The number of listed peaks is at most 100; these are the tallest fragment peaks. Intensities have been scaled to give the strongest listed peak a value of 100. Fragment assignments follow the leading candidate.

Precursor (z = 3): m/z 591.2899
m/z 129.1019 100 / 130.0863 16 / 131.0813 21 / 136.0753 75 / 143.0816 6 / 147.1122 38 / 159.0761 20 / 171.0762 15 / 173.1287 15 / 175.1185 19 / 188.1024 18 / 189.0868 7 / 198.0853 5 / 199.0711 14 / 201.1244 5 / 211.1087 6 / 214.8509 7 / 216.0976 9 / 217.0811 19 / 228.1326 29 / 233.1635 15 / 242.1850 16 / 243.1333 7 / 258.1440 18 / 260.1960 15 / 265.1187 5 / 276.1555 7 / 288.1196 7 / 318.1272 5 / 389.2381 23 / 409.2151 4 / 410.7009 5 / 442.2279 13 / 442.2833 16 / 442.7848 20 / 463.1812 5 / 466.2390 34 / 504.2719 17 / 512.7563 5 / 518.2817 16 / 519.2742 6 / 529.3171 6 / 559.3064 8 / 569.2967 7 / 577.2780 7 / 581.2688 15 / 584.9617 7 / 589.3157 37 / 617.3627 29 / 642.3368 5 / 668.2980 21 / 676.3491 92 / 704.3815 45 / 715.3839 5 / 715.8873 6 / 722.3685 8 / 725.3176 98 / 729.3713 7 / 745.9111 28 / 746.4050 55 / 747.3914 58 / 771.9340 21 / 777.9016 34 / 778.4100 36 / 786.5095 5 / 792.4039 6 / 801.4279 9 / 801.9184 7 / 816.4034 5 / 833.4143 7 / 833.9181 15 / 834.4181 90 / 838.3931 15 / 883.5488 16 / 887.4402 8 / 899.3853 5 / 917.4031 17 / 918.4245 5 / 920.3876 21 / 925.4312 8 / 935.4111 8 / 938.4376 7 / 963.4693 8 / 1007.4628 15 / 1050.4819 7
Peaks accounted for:
129.1019,y1-H2O
130.0863,y1-NH3
136.0753,immonium Y
147.1122,y1
242.1850,b2
258.1440,y2-H2O
276.1555,y2
288.1196,internal-ESA
318.1272,internal-TDT
389.2381,y3
518.2817,y4
559.3064,b5
589.3157,y5
676.3491,y6
722.3685,b6
729.3713,y7-H2O
747.3914,y7
816.4034,y8-H2O
834.4181,y8
938.4376,b8
963.4693,y9
1007.4628,b9-H2O
1050.4819,y10
Leading candidate: LKTDTYSESASAELEK (prob. 99%)
PTMs: none; Theoretical neutral mass: 1770.8523 Da; Error: -2.5 ppm; Backbone bonds with an ion: 12 of 15; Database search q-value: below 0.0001; Observed mass: 1770.848 Da
Probable co-eluting peptide: NTM(ox)GTRPLHEILSER (3+, m/z 590.64): y1 175.1185, b2 216.0976, y4 504.2719, y5 617.3627, y6 746.4050, b8 887.4402

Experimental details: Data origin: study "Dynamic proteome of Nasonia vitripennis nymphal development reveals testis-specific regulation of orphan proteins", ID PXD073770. Sample species: Nasonia vitripennis. The protease used was trypsin. What were the spectra measured on? Q Exactive HF.